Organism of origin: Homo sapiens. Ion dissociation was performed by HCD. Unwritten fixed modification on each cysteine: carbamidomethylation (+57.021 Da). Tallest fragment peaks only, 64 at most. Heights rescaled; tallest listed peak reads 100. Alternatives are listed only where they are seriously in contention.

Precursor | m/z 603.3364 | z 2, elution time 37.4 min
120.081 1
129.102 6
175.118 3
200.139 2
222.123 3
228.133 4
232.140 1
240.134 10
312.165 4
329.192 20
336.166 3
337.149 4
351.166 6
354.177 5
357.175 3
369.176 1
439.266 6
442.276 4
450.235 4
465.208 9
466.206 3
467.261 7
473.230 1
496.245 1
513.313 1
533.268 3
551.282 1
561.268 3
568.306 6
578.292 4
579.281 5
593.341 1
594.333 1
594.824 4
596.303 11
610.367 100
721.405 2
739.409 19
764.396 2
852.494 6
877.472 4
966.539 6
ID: (-17.03)-QKNLEPALPGR
Estimated confidence: 99%
Modifications: cyclisation to pyroglutamate on the N-terminus; Precursor error: +1.5 ppm; Intensity explained: 88%; Precursor neutral mass: 1204.658 Da; Order not shown by the fragments: Q1-K2
Annotated peaks:
- 610.367: y6
- 329.192: y3
- 739.409: y7
- 596.303: b5
- 240.134: b2
- 467.261: b4
- 439.266: a4
- 852.494: y8
- 966.539: y9
- 568.306: a5
- 354.177: b3
- 579.281: b5-NH3
- 578.292: b5-H2O
- 337.149: b3-NH3
- 312.165: y3-NH3
- 228.133: int. NL
- 877.472: b8
- 442.276: y4
- 450.235: b4-NH3
- 594.824: precursor-NH3(2+)
- 175.118: y1
- 336.166: b3-H2O
- 357.175: int. NLE
- 222.123: b2-H2O
- 721.405: y7-H2O
- 200.139: int. NL-CO
- 764.396: b7
- 513.313: y5
- 593.341: y6-NH3
- 594.333: precursor-H2O(2+)
- 232.140: y2